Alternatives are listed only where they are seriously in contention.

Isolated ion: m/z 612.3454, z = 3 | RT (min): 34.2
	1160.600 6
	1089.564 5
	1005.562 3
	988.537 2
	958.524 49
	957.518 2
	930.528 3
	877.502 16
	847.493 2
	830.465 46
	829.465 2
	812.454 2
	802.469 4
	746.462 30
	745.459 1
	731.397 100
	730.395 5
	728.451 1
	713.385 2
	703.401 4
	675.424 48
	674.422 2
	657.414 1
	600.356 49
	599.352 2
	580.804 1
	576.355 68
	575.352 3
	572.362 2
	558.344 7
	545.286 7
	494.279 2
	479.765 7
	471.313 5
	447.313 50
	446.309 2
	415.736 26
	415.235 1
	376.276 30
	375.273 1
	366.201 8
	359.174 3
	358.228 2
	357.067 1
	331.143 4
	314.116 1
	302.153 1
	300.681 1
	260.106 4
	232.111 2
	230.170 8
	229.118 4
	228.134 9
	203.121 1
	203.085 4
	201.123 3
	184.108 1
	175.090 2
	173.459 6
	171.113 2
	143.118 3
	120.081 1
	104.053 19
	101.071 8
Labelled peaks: 376.276 y1 | 447.313 y2 | 576.355 y3 | 675.424 y4 | 746.462 y5 | 877.502 y6 | 1005.562 y7 | 358.228 b2 | 471.313 b3 | 600.356 b4 | 731.397 b5 | 830.465 b6 | 958.524 b7 | 1089.564 b8 | 1160.600 b9 | 558.344 y3-H2O | 657.414 y4-H2O | 728.451 y5-H2O | 988.537 y7-NH3 | 494.279 y7-H2O++ | 730.395 y11-H2O++ | 713.385 b5-H2O | 812.454 b6-H2O | 572.362 a4 | 703.401 a5 | 802.469 a6 | 930.528 a7 | 143.118 int. AV-CO | 171.113 int. AV | 175.090 int. MA-CO | 201.123 int. VE-CO | 203.085 int. MA | 228.134 int. VQ | 229.118 int. VE | 232.111 int. QM-CO | 260.106 int. QM | 302.153 int. MAV | 331.143 int. QMA | 359.174 int. MVQ | 101.071 Q immonium | 104.053 M immonium | 230.170 cleaved tag
Suggested sequence: [TMT6plex]-GALEMVQMAVEAK[TMT6plex] (confidence 99%)
Modifications: a TMT 6/10/11-plex tag on the N-terminus and a TMT 6/10/11-plex tag on K13
Molecular formula: C74[13C]8H141N17[15N]2O23S2
Monoisotopic mass: 1834.0098 Da
Error: +2.5 ppm
Explained intensity: 88%
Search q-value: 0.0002
Protein: Trafficking protein particle complex subunit 3 (TRAPPC3, O43617)
Species: Homo sapiens
Measured neutral mass: 1834.014 Da
Order not shown by the fragments: G1-A2

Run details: Organism: Homo sapiens. Experimental condition: material: sperm from semen; clinical group: normal. The proteins underwent trypsin digestion. Acquisition: HCD on Orbitrap Fusion.